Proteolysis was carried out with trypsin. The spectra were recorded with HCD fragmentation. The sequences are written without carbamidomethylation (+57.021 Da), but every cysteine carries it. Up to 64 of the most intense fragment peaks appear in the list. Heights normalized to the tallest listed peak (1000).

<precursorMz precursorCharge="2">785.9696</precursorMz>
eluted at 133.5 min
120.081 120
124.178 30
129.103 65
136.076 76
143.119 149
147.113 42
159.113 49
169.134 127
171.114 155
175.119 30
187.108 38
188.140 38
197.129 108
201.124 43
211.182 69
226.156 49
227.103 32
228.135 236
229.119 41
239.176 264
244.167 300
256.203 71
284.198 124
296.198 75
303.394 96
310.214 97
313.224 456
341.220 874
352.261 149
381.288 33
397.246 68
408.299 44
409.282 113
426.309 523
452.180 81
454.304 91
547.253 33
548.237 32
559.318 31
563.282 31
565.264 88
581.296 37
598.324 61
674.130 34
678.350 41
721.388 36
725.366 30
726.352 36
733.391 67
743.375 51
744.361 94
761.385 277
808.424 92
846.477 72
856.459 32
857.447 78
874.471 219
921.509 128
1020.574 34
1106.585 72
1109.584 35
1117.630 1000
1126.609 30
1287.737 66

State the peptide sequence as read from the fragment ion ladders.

The precursor appears at m/z 785.9696 with charge 2+; its neutral mass is 1569.925 Da.

Starting from water plus a proton (19.018), the y series reads from the C-terminus:
y1 147.113: +128.095 = K
y2 244.167: +97.054 = P
y? 721.388: +477.221 = an unresolved gap
y? 808.424: +87.036 = S
y? 921.509: +113.085 = L/I
y? 1020.574: +99.065 = V
y? 1117.630: +97.056 = P
y? 1287.737: +170.107 = tentatively A + V, or G + L/I, order unknown
The last y ion falls 283.19 short of MH+, which corresponds to an unresolved gap

b series, read from the N-terminus, beginning at a proton (1.007):
b2 171.114: +170.107 = tentatively A + V, or G + L/I, order unknown
b3 284.198: +113.084 = L/I
b4 341.220: +57.022 = G
b5 454.304: +113.084 = L/I

Combined: [gap 170.107]LGLPVLS[gap 477.221]PK. These steps give only the mass of each gap. Leu and Ile weigh the same, so both are written L.

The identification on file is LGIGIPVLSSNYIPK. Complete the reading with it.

LG accounts for the 170.107 gap (calc. 170.106).
SNYI accounts for the 477.221 gap (calc. 477.222).
Whole peptide: calculated 1569.913 Da, measured 1569.925.

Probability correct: 99%
Labelled peaks: y10 = 1117.63, b4 = 341.22, a5 = 426.31, a4 = 313.22, y2 = 244.17, int(GIG) = 228.14, b2 = 171.11, a2 = 143.12, y8 = 921.51, int(PV-28) = 169.13, b3 = 284.20, int(PV) = 197.13, int(IPV) = 310.21, y7 = 808.42, b5 = 454.30, int(SSNY) = 452.18, imm Y = 136.08, a3 = 256.20, int(PVLS) = 397.25, y12 = 1287.74, y1-18 = 129.10, int(PVLSSN) = 598.32, y2-18 = 226.16, int(LS) = 201.12, y1 = 147.11, y6 = 721.39, y9 = 1020.57, y10^2+ = 559.32